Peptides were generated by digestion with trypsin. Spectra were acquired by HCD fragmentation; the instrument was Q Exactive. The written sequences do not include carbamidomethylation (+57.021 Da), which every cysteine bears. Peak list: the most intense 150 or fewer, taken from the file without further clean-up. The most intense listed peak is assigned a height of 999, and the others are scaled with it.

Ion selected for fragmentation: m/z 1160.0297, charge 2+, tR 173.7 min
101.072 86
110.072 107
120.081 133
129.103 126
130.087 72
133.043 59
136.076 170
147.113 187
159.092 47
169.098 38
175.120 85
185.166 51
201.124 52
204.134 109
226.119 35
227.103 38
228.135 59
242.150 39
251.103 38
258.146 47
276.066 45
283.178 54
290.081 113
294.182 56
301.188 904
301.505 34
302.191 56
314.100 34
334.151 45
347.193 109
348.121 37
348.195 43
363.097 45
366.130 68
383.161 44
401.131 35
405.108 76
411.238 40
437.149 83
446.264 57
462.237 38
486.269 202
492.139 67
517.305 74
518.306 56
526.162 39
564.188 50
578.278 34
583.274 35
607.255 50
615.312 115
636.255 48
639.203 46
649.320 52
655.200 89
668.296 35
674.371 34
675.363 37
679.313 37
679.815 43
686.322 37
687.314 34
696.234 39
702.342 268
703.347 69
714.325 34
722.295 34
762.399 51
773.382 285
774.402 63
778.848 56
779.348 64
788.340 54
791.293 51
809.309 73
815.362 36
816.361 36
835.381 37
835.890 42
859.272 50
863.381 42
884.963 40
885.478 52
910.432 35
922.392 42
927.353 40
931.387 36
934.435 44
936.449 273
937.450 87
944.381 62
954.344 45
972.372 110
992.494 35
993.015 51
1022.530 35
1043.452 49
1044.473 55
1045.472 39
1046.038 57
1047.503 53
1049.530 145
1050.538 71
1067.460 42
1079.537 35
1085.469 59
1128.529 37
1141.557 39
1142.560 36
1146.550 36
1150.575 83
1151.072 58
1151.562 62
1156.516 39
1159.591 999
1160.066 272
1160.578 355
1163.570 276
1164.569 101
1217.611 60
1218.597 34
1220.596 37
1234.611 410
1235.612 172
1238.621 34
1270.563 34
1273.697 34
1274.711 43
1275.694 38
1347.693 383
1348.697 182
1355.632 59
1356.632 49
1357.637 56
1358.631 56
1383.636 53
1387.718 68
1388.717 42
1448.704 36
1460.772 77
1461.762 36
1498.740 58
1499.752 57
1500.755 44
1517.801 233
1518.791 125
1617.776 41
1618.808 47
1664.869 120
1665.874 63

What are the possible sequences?
1. YSDCEFGLLANLYASEGQPGK, probability 99%

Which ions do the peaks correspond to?
147.113 y1, 204.134 y2, 301.188 y3, 486.269 y5, 615.312 y6, 702.342 y7, 773.382 y8, 936.449 y9, 1049.530 y10, 1163.570 y11, 1234.611 y12, 1347.693 y13, 1460.772 y14, 1517.801 y15, 1664.869 y16, 251.103 b2, 366.130 b3, 526.162 b4, 655.200 b5, 972.372 b8, 1085.469 b9, 1383.636 b12, 129.103 y1-H2O, 130.087 y1-NH3, 283.178 y3-H2O, 411.238 y4-H2O, 1146.550 y11-NH3, 348.121 b3-H2O, 1067.460 b9-H2O, 944.381 a8, 1355.632 a12, 226.119 internal QP, 228.135 internal NL, 276.066 internal DC, 290.081 internal CE, 348.195 internal LYA, 363.097 internal SDC, 405.108 internal DCE, 437.149 internal CEF, 462.237 internal ANLY, 492.139 internal SDCE, 101.072 Imm-Q, 120.081 Imm-F, 133.043 Imm-C(cam), 136.076 Imm-Y, 302.191 y3 isotope, 703.347 y7 isotope, 937.450 y9 isotope, 1050.538 y10 isotope, 1164.569 y11 isotope, 1235.612 y12 isotope, 1348.697 y13 isotope, 1356.632 a12 isotope, 1357.637 a12 2nd isotope, 1358.631 a12 3rd isotope, 1665.874 y16 isotope